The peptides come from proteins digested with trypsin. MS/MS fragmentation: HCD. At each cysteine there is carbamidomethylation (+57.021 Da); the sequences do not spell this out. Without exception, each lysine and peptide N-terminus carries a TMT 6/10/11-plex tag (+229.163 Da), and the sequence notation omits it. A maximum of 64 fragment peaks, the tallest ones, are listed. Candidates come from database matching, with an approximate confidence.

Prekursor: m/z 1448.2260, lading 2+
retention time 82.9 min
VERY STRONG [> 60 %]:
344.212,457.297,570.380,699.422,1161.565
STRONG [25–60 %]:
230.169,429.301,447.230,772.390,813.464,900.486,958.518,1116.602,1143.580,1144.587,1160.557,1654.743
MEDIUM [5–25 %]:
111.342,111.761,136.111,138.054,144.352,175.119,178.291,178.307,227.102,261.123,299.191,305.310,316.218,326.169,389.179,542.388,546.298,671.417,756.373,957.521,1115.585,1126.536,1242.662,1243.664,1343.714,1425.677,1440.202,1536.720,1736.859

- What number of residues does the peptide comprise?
  23 residues in total.

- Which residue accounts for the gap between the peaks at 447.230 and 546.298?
  Subtraction gives 99.068, which matches the residue mass of valine (V) (99.068).

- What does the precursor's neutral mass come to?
  2894.437 Da [(m/z − 1.00728) × 2].

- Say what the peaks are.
  175.119 y1 +R, 447.230 y4 +SQG, 546.298 y5 +V, 772.390 y7 +PE, 1160.557 y10 +PYQ, 344.212 b1 +N, 457.297 b2 +L, 570.380 b3 +L, 699.422 b4 +E, 813.464 b5 +N, 900.486 b6 +S, 957.521 b7 +G, 1242.662 b9 +WV, 1343.714 b10 +T, 316.218 a1, 429.301 a2, 542.388 a3, 227.102 int. PE, 261.123 int. PY, 326.169 int. PEV, 389.179 int. PYQ, 230.169 cleaved tag, 958.518 b7 isotope, 1243.664 b9 isotope

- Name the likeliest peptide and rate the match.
  #1 NLLENSGWVTQYTPYQPEVSQGR (99%)